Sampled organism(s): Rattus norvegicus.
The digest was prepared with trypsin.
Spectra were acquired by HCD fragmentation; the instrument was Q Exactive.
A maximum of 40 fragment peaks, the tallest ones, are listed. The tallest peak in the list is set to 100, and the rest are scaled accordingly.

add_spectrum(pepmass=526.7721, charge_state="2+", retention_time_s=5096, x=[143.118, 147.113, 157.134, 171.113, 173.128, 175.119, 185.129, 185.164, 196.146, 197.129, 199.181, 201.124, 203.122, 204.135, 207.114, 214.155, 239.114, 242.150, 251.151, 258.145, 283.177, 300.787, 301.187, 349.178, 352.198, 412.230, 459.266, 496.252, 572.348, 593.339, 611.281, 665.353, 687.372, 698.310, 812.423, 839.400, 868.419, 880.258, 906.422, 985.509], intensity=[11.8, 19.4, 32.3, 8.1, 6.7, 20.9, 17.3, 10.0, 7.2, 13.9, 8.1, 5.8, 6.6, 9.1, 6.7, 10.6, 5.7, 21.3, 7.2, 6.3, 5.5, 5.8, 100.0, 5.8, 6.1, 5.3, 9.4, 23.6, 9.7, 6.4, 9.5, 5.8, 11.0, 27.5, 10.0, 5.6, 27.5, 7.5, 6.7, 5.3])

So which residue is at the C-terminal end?
R, arginine.

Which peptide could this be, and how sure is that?
ALGLSN(+0.98)FSSR, 99%

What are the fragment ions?
y1 (175.12), y4 (496.25), y5 (611.28), y6 (698.31), y8 (868.42), b2 (185.13), b3 (242.15), a2 (157.13), a3 (214.16), internal GLS (258.15)